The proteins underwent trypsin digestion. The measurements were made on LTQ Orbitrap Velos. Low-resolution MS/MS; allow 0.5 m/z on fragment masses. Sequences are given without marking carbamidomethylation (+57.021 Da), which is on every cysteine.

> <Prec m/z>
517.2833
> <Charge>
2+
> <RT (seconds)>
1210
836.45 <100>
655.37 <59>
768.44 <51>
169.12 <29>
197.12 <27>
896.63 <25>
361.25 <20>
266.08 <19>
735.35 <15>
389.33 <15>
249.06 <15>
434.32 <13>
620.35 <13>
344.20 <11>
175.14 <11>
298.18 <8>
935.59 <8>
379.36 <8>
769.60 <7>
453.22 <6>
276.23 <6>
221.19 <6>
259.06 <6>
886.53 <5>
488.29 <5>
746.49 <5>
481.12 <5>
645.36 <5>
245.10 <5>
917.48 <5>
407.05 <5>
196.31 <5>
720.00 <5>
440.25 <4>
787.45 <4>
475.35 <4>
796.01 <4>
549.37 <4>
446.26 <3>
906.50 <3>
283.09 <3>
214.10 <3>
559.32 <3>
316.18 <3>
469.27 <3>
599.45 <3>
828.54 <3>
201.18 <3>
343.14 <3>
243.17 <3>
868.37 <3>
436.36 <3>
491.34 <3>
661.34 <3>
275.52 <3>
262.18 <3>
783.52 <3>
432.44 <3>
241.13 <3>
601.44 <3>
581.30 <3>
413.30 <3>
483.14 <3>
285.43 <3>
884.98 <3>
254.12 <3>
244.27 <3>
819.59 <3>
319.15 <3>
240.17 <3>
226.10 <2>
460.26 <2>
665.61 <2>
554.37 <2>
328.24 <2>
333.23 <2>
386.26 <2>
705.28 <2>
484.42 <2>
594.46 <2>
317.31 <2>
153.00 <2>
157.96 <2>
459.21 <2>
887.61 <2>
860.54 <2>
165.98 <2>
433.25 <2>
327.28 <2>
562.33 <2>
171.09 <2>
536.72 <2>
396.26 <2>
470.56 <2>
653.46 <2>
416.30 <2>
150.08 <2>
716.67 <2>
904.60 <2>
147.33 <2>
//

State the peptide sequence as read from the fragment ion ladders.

In neutral form, the 2+ precursor at m/z 517.2833 has a mass of 1032.552 Da.

y series, C-terminal residue first, counted from water plus a proton (19.018):
y1 175.14: +156.12 = R
y2 276.23: +101.09 = T
y3 389.33: +113.10 = L/I
y5 655.37: +266.04 = tentatively E + H, order unknown
y6 768.44: +113.07 = L/I
y7 896.63: +128.19 = K/Q
From the last y ion to the whole peptide (MH+): 136.93 = H

b series | from N-terminus | start H+ (1.007):
b2 266.08: +265.07 = tentatively H + K/Q, order unknown
b ion 645.36: +379.28 = an unread stretch
Last b ion to whole peptide (MH+, less water): 370.19 = an unread stretch

These singly charged ions give only part of the sequence: H(K/Q)L<266.04>LTR. Any L could be I.

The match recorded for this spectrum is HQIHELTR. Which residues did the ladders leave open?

HE weighs 266.102, for the gap of 266.04.
Whole peptide: calculated 1032.546 Da, measured 1032.552.

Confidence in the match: 99%
Matched peaks: 655.37: y5, 768.44: y6, 896.63: y7, 361.25: b3-H2O, 266.08: b2, 389.33: y3, 249.06: b2-NH3, 175.14: y1, 769.60: y6 M+1, 276.23: y2, 645.36: b5